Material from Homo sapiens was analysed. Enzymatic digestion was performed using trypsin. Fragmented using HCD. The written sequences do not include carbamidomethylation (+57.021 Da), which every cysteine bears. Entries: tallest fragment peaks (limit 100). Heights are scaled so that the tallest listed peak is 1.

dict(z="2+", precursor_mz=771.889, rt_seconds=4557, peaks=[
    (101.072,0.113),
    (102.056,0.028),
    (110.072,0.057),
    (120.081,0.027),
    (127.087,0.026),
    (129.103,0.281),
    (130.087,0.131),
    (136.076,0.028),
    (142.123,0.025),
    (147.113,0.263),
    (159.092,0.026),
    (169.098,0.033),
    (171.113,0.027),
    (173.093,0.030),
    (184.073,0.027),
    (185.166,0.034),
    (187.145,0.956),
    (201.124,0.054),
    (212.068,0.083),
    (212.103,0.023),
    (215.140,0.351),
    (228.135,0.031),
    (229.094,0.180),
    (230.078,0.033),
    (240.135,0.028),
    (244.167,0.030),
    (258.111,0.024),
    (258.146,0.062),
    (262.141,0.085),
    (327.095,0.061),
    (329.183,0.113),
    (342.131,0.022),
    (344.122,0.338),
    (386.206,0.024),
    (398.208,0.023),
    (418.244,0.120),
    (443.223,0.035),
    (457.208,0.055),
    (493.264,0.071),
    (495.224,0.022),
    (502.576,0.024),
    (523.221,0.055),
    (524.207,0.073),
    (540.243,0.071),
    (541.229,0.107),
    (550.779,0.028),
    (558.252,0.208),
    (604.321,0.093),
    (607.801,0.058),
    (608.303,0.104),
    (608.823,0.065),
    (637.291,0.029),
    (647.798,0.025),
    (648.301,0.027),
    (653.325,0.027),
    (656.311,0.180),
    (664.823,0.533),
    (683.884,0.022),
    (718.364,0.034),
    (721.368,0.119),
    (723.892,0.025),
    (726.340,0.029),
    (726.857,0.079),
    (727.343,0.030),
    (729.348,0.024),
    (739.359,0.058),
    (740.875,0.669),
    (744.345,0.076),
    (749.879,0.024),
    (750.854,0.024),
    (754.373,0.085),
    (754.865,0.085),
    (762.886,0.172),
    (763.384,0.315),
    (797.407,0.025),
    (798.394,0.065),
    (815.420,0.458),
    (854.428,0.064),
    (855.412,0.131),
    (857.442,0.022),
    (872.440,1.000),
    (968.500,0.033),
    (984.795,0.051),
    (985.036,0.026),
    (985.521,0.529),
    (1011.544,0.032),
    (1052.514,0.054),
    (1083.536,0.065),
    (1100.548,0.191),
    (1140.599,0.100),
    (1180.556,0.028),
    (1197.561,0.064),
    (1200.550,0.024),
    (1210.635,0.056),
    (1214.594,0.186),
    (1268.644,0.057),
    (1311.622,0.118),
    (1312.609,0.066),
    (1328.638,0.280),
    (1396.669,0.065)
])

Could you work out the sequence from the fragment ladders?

Taking the precursor at m/z 771.889 with its charge of 2+, we get a neutral mass of 1541.763 Da.

Reading from the C-terminal end, the y series starts at water plus a proton (19.018):
y1 147.113: +128.095 = K
y2 262.141: +115.028 = D
y3 418.244: +156.103 = R
y4 604.321: +186.077 = W
y5 718.364: +114.043 = N
y6 815.420: +97.056 = P
y7 872.440: +57.020 = G
y8 985.521: +113.081 = L/I
y9 1100.548: +115.027 = D
y10 1214.594: +114.046 = N
y11 1328.638: +114.044 = N
Step from the last y ion to MH+: 214.13 = a gap that could be L/I + T

b series, N-terminal residue first, counted from a proton (1.007):
b2 215.140: +214.133 = a gap that could be L/I + T
b3 329.183: +114.043 = N
b4 443.223: +114.040 = N
b5 558.252: +115.029 = D
b? 1396.669: +838.417 = an unresolved gap
Difference between MH+ less water and the last b ion: 128.09 = K

Together the steps give {214.133}NNDLGPNWRDK, with each open stretch written as its mass. Each L may be isoleucine.

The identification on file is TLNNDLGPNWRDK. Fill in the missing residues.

Gap 214.133 -> TL (214.132)
The whole peptide comes to 1541.759 Da, against 1541.763 measured.

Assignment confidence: 99%
Peak annotations: y(7) at 872.440, a(2) at 187.145, y(11)^2+ at 664.823, y(8) at 985.521, y(6) at 815.420, b(2) at 215.140, internal NND at 344.122, precursor-NH3^2+ at 763.384, y(1)-H2O at 129.103, y(11) at 1328.638, y(1) at 147.113, b(5) at 558.252, y(9) at 1100.548, y(10) at 1214.594, y(11)-NH3^2+ at 656.311, internal NN at 229.094, precursor-H2O^2+ at 762.886, y(7)-NH3 at 855.412, y(1)-NH3 at 130.087, y(3) at 418.244, y(12)^2+ at 721.368, y(11)-NH3 at 1311.622, b(3) at 329.183, b(5)-NH3 at 541.229, y(4) at 604.321, y(2) at 262.141, y(8)^2+ at 493.264, b(5)-H2O at 540.243, b(12) at 1396.669, y(6)-NH3 at 798.394, y(9)-NH3 at 1083.536, y(10)-NH3 at 1197.561, y(7)-H2O at 854.428, y(10)^2+ at 607.801, internal LNND at 457.208, b(4) at 443.223, y(5) at 718.364, internal ND at 230.078, y(8)-NH3 at 968.500, internal LN at 228.135, y(9)^2+ at 550.779, b(6)-H2O at 653.325, internal LG at 171.113, imm(W) at 159.092, y(6)-H2O at 797.407, internal PN at 212.103